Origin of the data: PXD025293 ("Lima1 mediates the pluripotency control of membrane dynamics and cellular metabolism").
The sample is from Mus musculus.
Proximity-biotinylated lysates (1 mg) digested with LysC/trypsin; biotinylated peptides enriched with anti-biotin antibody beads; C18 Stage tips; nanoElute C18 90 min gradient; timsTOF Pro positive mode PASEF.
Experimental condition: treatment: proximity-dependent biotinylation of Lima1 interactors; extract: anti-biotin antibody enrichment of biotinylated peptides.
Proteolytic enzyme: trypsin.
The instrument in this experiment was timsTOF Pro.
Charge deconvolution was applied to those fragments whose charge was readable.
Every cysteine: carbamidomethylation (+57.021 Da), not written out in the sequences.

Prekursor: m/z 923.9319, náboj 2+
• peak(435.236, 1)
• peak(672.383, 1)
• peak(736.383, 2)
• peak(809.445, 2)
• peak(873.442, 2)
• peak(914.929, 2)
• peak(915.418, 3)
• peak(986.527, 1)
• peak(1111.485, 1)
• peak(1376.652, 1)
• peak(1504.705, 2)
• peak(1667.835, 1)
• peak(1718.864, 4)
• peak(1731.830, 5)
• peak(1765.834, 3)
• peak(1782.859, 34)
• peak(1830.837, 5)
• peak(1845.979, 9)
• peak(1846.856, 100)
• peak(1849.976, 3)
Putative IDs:
- DGGLQNM(ox)ELHGMIM(ox)LR (probable)
- DGGLQNM(ox)ELHGM(ox)IMLR (outside chance)
Too few site-determining ions to place the modification firmly.
Elemental formula: C75H127N23O25S3; Error: -2.3 ppm; Matched intensity: 68%; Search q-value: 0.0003; Precursor neutral mass: 1845.849 Da
Marked peaks for the first candidate: y3 = 435.24, y6 = 736.38, y7 = 873.44, y8 = 986.53, y11 = 1376.65, y12 = 1504.71, y15 = 1731.83, b10 = 1111.49, y6-CH4SO = 672.38, y7-CH4SO = 809.45, y15-CH4SO = 1667.84, parent-H2O++ = 914.93, parent-NH3++ = 915.42, parent = 1846.86